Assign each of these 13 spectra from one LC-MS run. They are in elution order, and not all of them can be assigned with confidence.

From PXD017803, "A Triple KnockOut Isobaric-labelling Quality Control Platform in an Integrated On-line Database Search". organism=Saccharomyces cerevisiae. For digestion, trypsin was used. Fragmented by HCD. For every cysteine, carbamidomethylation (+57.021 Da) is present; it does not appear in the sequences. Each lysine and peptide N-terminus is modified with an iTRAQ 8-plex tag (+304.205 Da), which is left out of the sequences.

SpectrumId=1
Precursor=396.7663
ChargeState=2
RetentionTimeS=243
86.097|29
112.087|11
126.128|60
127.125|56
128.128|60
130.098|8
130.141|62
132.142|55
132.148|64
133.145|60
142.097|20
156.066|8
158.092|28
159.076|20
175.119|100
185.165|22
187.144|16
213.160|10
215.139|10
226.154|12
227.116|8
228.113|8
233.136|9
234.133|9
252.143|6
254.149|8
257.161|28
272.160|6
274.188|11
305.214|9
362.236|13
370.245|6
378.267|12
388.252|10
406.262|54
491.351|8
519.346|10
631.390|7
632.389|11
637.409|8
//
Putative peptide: no peptide assigned

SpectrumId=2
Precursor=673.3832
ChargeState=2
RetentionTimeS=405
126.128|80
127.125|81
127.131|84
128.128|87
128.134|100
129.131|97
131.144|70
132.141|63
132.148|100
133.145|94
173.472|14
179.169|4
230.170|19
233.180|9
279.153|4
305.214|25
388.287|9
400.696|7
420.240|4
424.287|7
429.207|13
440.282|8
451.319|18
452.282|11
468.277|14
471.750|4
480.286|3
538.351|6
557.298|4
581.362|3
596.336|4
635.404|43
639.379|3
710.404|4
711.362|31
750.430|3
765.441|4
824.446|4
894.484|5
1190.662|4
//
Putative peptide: FGSDPSK, 0.90
Formula: C46[13C]14H96N14[15N]2O18 | Explained intensity: 14% | Taxon: Saccharomyces cerevisiae
Peak assignments:
451.319  y1
538.351  y2
635.404  y3
750.430  y4
894.484  y6
452.282  b1
596.336  b3
711.362  b4
424.287  a1
305.214  intact tag

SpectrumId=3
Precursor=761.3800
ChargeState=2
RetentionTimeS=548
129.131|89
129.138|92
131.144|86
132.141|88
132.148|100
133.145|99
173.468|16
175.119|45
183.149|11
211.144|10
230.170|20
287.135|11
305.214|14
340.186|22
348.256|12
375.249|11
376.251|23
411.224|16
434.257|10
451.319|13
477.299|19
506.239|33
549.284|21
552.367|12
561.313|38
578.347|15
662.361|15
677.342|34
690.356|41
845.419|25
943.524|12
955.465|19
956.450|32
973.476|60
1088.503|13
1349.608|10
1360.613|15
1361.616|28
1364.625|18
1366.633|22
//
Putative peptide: EDQPLEAMER, 0.95
Formula: C56[13C]7H104N17[15N]O23S | Explained intensity: 28% | Taxon: Saccharomyces cerevisiae
Peak assignments:
175.119  y1
506.239  y4
845.419  y7
973.476  y8
1088.503  y9
434.257  b1
549.284  b2
677.342  b3
287.135  y2-17
955.465  y8-18
956.450  y8-17
340.186  internal-PLE
411.224  internal-PLEA
305.214  intact tag

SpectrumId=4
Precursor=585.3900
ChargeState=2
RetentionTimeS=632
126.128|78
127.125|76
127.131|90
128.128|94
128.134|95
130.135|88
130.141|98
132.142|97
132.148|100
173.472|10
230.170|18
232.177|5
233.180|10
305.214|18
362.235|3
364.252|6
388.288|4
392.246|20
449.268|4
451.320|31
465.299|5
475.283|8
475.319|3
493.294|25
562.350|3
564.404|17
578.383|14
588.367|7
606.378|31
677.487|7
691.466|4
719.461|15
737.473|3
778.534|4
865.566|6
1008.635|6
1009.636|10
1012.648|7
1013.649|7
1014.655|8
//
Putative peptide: no confident match

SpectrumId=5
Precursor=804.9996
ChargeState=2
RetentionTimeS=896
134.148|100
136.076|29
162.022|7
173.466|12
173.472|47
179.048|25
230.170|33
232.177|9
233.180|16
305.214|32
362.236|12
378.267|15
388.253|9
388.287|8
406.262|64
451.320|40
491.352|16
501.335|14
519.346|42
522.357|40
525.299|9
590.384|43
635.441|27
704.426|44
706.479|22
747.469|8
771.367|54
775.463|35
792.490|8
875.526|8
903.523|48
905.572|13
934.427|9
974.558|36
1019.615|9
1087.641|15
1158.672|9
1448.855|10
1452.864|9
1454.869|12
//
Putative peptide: none found

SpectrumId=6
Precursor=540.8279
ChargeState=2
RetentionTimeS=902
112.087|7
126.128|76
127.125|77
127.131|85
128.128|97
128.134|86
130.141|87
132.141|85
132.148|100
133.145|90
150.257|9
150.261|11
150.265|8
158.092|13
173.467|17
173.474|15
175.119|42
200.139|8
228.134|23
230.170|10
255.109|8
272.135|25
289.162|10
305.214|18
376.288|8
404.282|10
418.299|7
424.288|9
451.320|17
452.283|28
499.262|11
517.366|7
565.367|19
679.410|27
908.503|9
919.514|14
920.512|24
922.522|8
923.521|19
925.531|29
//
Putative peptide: not identified

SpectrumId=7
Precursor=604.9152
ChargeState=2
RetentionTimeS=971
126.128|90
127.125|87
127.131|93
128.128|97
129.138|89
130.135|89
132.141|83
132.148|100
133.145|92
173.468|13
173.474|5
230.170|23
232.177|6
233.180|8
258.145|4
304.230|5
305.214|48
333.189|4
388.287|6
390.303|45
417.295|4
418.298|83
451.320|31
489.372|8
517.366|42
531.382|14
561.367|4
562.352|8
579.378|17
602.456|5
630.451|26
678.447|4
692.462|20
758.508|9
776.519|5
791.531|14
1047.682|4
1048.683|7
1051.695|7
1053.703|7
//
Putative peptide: unknown

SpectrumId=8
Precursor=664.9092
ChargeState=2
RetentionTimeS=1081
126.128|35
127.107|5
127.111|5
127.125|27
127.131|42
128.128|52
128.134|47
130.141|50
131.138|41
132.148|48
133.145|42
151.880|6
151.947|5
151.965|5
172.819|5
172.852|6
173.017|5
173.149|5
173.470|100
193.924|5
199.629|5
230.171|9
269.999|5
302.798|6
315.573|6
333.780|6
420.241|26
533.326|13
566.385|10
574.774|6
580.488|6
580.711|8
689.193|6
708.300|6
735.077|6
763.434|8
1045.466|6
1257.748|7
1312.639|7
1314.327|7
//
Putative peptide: unidentified

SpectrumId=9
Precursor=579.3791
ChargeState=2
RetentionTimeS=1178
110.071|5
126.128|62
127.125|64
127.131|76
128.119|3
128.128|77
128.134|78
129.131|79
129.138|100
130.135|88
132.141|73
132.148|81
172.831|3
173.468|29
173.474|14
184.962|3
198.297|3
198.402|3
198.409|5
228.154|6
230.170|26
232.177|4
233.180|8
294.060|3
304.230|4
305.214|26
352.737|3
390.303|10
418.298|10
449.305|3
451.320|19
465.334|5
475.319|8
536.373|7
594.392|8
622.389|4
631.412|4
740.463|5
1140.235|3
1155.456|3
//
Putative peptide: unknown

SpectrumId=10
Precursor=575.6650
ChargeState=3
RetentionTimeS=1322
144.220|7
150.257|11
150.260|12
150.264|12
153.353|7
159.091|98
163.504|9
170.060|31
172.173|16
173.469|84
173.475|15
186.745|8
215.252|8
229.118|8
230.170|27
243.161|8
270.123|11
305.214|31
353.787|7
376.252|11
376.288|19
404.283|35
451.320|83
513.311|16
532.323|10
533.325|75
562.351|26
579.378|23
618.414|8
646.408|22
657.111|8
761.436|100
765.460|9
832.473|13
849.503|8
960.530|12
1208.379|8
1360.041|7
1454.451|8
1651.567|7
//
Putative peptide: VELDAQWQK, 0.99
Formula: C64[13C]14H125N19[15N]2O22 | Explained intensity: 61% | Taxon: Saccharomyces cerevisiae
Peak assignments:
451.320  y1
579.378  y2
765.460  y3
404.283  b1
533.325  b2
646.408  b3
761.436  b4
832.473  b5
960.530  b6
562.351  y2-17
376.288  a1
618.414  a3
229.118  internal-LD
159.091  immonium W
305.214  intact tag

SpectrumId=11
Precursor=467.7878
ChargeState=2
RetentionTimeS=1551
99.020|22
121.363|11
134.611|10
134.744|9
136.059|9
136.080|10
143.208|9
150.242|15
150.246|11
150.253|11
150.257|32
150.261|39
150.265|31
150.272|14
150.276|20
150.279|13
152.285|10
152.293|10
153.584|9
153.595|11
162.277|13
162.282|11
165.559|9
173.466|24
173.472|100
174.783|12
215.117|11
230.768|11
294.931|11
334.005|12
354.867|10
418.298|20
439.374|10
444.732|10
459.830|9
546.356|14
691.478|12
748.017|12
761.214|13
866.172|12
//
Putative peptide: none found

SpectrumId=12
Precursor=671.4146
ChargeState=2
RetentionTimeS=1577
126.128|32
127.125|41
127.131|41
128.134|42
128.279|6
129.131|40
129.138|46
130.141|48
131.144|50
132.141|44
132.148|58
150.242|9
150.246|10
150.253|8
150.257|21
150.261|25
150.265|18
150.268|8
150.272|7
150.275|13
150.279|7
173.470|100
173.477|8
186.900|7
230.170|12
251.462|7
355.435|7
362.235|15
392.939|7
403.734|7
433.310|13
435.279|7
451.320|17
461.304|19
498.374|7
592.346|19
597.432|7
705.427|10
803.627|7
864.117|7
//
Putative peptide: none found

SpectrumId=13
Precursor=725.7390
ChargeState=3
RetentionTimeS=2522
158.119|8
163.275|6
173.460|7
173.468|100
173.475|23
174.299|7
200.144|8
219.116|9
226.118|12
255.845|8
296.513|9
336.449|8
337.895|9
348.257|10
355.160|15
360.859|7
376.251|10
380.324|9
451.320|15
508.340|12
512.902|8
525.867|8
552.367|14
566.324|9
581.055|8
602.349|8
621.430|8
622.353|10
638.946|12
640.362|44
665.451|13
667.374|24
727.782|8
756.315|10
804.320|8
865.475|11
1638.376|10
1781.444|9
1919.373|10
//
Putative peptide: no reliable match